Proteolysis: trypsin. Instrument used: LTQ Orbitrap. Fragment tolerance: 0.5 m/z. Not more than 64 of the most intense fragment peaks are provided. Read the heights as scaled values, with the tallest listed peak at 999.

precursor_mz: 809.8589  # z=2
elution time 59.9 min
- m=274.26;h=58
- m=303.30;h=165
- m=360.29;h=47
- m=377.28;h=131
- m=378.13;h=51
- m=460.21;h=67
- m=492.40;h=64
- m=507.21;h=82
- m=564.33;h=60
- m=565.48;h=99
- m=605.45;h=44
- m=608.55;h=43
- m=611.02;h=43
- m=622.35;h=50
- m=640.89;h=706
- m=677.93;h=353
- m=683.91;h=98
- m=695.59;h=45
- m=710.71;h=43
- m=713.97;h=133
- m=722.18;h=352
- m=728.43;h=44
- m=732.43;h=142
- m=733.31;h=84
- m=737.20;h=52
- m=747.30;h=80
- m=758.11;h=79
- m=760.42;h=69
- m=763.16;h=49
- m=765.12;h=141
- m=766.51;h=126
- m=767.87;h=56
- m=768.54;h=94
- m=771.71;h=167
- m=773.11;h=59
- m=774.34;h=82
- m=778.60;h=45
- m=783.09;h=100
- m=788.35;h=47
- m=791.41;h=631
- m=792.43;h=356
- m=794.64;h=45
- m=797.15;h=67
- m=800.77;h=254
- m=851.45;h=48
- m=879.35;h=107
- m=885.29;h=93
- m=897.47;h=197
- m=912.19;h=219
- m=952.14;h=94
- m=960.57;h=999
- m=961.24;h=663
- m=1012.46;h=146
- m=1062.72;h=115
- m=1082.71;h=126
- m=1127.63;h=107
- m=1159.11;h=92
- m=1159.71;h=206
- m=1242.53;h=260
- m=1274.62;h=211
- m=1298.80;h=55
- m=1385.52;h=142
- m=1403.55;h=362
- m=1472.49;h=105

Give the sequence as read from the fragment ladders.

The precursor, m/z 809.8589 with charge state 2+, has neutral mass 1617.703 Da.

The y-ion series, read from the C-terminus, with a start of 19.018 (water plus a proton):
y? 377.28: +358.26 = a gap (residues unknown)
y? 492.40: +115.12 = D
y? 605.45: +113.05 = L/I
y? 768.54: +163.09 = Y
y? 897.47: +128.93 = E
y? 1012.46: +114.99 = D
y? 1159.71: +147.25 = F
y? 1274.62: +114.91 = D
y? 1403.55: +128.93 = E
What is left from the last y ion to MH+: 215.16 = a gap, perhaps K/Q + S, or N + T

Series: b; read from: N-terminus; start: a proton (1.007):
b? 460.21: +459.20 = a gap (residues unknown)
b? 722.18: +261.97 = a gap, perhaps D + F, or D + M(+15.99), or M + M, or V + Y
b? 851.45: +129.27 = E
b? 1127.63: +276.18 = a gap, perhaps E + F, or E + M(+15.99), or L/I + Y
b? 1242.53: +114.90 = D
b? 1472.49: +229.96 = a gap, perhaps D + D, or E + T, or M + V
Step from the last b ion to MH+ less water: 128.21 = K/Q

Together the steps give [215.16]EDFDEYLD[229.96](K/Q), with each open stretch written as its mass. I and L are not distinguished.

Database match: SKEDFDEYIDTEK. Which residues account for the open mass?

Gap 215.16 -> SK (215.127)
Gap 229.96 -> TE (230.090)
Total: 1617.705 Da calculated, 1617.703 Da from the precursor.

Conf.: 99%
Marked peaks: 360.29 (y3-NH3), 377.28 (y3), 460.21 (b4), 492.40 (y4), 507.21 (y8++), 564.33 (b9++), 605.45 (y5), 722.18 (b6), 766.51 (y12++), 768.54 (y6), 800.77 (prec-H2O++), 851.45 (b7), 879.35 (y7-H2O), 897.47 (y7), 1012.46 (y8), 1127.63 (b9), 1159.71 (y9), 1242.53 (b10), 1274.62 (y10), 1385.52 (y11-H2O), 1403.55 (y11), 1472.49 (b12)